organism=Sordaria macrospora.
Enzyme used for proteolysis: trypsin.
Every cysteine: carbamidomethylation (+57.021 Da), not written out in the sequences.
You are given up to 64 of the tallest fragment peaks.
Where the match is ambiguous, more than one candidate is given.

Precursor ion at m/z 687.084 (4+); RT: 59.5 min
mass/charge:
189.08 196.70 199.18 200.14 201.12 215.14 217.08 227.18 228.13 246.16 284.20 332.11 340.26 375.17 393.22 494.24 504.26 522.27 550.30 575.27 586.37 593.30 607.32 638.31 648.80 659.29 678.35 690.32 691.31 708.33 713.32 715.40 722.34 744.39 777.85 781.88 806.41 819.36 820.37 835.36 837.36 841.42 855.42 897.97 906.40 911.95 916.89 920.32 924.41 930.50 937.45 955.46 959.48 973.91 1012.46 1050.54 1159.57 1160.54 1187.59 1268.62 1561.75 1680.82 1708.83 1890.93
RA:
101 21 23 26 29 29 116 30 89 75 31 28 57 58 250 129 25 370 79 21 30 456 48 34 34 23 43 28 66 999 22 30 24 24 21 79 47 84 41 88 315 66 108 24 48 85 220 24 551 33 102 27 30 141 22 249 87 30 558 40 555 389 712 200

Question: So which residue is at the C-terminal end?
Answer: Arginine, R.

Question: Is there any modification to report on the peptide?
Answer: Modified: yes (deamidation on N20).

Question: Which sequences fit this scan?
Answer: IAVEHGAQMIHPGYGFLSEN[Deamidated]AEFAR (confidence 99%)

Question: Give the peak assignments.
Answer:
246.16	y2
393.22	y3
522.27	y4
593.30	y5
708.33	y6
837.36	y7
924.41	y8
284.20	b3
550.30	b5
607.32	b6
678.35	b7
806.41	b8
937.45	b9
1050.54	b10
1187.59	b11
1561.75	b15
1708.83	b16
504.26	y4-18
690.32	y6-18
691.31	y6-17
819.36	y7-18
906.40	y8-18
722.34	y13-18(2+)
1890.93	b18-18
1680.82	a16
201.12	internal LS
217.08	internal SE
332.11	internal SEN[Deamidated]
375.17	internal PGYG

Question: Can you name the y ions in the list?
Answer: y2, y3, y4, y5, y6, y7 and y8.